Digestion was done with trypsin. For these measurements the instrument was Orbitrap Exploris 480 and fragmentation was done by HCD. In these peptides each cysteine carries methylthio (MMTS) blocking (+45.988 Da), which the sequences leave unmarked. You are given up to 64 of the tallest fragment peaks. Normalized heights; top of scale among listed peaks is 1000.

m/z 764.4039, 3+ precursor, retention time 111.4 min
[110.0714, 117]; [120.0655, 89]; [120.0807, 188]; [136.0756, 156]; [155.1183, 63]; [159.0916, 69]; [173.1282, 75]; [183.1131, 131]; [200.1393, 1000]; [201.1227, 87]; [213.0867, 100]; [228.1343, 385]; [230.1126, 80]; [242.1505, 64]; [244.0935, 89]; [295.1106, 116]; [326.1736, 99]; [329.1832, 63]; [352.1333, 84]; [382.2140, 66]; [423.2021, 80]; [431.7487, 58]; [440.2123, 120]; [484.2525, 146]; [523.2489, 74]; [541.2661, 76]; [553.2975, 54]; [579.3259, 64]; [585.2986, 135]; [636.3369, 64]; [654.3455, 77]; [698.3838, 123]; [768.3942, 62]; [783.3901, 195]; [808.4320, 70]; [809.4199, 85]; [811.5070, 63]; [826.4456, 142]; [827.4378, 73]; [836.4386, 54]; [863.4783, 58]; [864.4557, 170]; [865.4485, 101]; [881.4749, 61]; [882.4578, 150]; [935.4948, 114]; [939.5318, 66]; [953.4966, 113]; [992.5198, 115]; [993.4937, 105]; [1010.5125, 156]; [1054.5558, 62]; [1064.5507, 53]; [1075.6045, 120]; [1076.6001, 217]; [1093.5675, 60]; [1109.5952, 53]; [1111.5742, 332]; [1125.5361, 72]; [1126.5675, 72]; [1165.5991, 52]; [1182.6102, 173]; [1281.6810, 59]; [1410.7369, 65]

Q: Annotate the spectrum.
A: a2 (200.1393) | b2 (228.1343) | y10 (1111.5742) | y11 (1182.6102) | b8-NH3 (864.4557) | b9 (1010.5125) | y4 (484.2525) | y7 (826.4456) | y5 (585.2986) | y6 (698.3838) | b4 (440.2123) | immonium H (110.0714) | b9-NH3 (993.4937) | int PD (213.0867) | int LPD (326.1736) | y1 (120.0655) | int AGD (244.0935) | y7-NH3 (809.4199) | y2-H2O (230.1126) | int PDINTL (654.3455) | int PDINT (541.2661) | y7-H2O (808.4320) | y8 (939.5318) | y13 (1410.7369) | int IQ (242.1505) | y3-H2O (329.1832) | b7 (768.3942) | y9 (1054.5558) | b8 (881.4749) | y10-H2O (1093.5675) | y12 (1281.6810) | b5 (553.2975) | b10 (1109.5952) | y11-NH3 (1165.5991)

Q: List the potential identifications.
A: NLPDINTLEVAGDIQLTHVQT (0.95)

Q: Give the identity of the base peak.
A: The ion a2 accounts for m/z 200.1393: the first 2 residues (NL), charge 1+, minus CO.

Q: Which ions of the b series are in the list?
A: b2, b4, b5, b7, b8, b9 and b10.